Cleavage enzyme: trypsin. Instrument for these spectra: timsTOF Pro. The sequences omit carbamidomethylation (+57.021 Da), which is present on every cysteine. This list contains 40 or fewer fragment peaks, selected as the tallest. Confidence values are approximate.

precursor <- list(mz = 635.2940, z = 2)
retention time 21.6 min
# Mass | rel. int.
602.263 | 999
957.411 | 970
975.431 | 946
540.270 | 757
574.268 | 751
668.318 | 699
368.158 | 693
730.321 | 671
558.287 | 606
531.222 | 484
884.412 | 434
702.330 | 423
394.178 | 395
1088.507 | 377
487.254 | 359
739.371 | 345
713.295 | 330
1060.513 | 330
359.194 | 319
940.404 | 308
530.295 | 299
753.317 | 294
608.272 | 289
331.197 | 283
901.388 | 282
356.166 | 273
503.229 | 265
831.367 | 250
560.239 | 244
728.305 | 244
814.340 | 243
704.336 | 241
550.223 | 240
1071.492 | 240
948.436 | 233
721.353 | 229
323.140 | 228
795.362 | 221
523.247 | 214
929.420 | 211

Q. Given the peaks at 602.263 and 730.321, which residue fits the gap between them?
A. Difference 128.058, in line with glutamine (Q) (residue mass 128.059).

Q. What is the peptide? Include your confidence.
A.
#1 GFYYAQTSGIY | 99%

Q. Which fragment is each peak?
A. TSGI internal (359.194) | b3 (368.158) | a4 (503.229) | b4 (531.222) | y5 (540.270) | a5 (574.268) | b5 (602.263) | y6 (668.318) | a6 (702.330) | b6-NH3 (713.295) | y7-H2O (721.353) | b6 (730.321) | y7 (739.371) | b7-NH3 (814.340) | b7 (831.367) | y8-H2O (884.412) | b8-NH3 (901.388) | b9-H2O (957.411) | b9 (975.431) | a10 (1060.513) | b10-NH3 (1071.492) | b10 (1088.507)

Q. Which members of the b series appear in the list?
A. b3, b4, b5, b6, b7, b9 and b10.

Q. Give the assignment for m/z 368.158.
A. m/z 368.158: b3, the first 3 residues (GFY), charge 1+.

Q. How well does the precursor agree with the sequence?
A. The error is +1.6 ppm relative to the theoretical m/z of 635.2930.

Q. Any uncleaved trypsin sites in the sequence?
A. Zero missed sites.